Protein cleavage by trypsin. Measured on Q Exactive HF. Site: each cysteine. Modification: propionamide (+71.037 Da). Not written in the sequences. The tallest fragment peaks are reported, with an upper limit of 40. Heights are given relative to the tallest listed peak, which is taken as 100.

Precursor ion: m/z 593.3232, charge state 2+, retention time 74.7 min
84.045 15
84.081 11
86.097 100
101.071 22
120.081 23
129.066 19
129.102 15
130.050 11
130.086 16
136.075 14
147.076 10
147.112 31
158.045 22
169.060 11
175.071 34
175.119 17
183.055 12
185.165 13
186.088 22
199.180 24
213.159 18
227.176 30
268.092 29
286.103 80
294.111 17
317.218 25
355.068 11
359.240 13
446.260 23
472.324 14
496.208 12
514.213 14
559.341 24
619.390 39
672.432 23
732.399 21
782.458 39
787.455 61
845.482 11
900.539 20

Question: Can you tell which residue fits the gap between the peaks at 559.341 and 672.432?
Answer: Here the gap is 113.091, a match for leucine or isoleucine (L/I) with its residue mass of 113.084.

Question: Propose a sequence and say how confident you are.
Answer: [Formyl]-EQIDIIEGIK
Assignment confidence: 85%
Runners-up: n/a

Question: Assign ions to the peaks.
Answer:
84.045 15 imm. E-H2O
84.081 11 imm. K-NH3
86.097 100 imm. L/I
101.071 22 imm. Q
120.081 23 ?
129.066 19 ?
129.102 15 y1-H2O
130.050 11 a1
130.086 16 y1-NH3
136.075 14 ?
147.076 10 ?
147.112 31 y1
158.045 22 b1
169.060 11 ?
175.071 34 ?
175.119 17 ?
183.055 12 ?
185.165 13 ?
186.088 22 ?
199.180 24 internal II-CO
213.159 18 ?
227.176 30 internal II
268.092 29 b2-H2O
286.103 80 b2
294.111 17 ?
317.218 25 y3
355.068 11 ?
359.240 13 ?
446.260 23 y4
472.324 14 ?
496.208 12 b4-H2O
514.213 14 b4
559.341 24 y5
619.390 39 ?
672.432 23 y6
732.399 21 ?
782.458 39 ?
787.455 61 y7
845.482 11 ?
900.539 20 y8

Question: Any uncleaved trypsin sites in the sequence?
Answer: None.

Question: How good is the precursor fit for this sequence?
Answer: Referenced to the computed m/z of 593.3217, the error is +2.5 ppm.

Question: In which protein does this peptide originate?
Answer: Succinate--CoA ligase [GDP-forming] subunit beta, mitochondrial (SUCLG2, Q3MHX5), residues 191 to 200; it is shared, with other genes numbering 1.

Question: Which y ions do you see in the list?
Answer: y1, y3, y4, y5, y6, y7 and y8.